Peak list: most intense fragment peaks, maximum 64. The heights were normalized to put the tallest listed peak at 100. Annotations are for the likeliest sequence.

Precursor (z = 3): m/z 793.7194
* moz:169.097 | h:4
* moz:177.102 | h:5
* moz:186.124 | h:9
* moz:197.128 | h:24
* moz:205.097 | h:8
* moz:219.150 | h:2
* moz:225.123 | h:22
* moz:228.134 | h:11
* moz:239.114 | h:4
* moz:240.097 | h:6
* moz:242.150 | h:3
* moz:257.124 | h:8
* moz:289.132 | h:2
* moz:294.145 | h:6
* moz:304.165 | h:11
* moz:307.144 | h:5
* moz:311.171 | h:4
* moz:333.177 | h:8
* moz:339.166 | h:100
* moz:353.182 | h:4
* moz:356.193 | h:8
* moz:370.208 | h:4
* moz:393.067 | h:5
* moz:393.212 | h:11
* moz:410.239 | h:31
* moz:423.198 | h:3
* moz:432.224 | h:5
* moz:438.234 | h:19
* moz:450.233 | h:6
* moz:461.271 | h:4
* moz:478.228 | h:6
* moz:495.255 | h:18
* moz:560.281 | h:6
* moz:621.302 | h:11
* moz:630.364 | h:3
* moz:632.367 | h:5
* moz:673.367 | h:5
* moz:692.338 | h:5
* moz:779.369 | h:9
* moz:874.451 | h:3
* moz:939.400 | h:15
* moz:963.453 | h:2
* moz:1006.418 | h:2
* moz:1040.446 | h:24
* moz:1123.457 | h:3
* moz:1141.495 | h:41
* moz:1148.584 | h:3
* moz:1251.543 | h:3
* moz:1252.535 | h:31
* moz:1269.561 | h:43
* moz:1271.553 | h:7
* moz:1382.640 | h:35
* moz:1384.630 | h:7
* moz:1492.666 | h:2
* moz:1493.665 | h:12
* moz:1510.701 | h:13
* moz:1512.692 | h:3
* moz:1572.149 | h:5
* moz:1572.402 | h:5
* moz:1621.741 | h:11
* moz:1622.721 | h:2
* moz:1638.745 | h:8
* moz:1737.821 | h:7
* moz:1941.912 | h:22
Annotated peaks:
333.177 → y3 +GEK
461.271 → y4 +K
621.302 → y5 +C(cam)
692.338 → y6 +A
779.369 → y7 +S
939.400 → y8 +C(cam)
1040.446 → y9 +T
1141.495 → y10 +T
1269.561 → y11 +Q
1382.640 → y12 +I
1510.701 → y13 +Q
1638.745 → y14 +Q
1737.821 → y15 +V
1941.912 → y17 +GF
225.123 → b2 +(pyro)-QL
339.166 → b3 +N
438.234 → b4 +V
495.255 → b5 +G
1251.543 → y11-H2O
1252.535 → y11-NH3
1493.665 → y13-NH3
1621.741 → y14-NH3
478.228 → b5-NH3
197.128 → a2
311.171 → a3
410.239 → a4
177.102 → GF-CO internal
186.124 → KG internal
205.097 → GF internal
228.134 → LN internal
242.150 → QI internal
257.124 → QQ internal
289.132 → C(cam)K internal
304.165 → VGF internal
356.193 → VQQ internal
370.208 → QQI internal
432.224 → GFVQ internal
Match: (pyro)-QLNVGFVQQIQTTC(cam)SAC(cam)KGEK
Conf.: almost certain
Modifications: cyclisation to pyroglutamate on the N-terminus, carbamidomethylation on C14 and carbamidomethylation on C17 | Chemical formula: C100H163N29O34S2 | Matched intensity: 83% | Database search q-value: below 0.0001 | From protein: Putative hsp40, subfamily A, members 1,2,4 (G4V805) | Protein positions: 164-184 | Species: Schistosoma mansoni | Neutral mass: 2378.136 Da

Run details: Sample organism: Schistosoma mansoni. The study maps the proteins of the esophagus and gut of adult Schistosoma mansoni to find vaccine candidates targeted by protective immunity. Dissected esophageal fragments and male heads were compared by shotgun proteomics with the posterior third of the male body, used as a reference proteome for relative quantification. The sample: material: esophageal fragment; time: adult, 45 days after mouse infection. Protease for the digest: trypsin.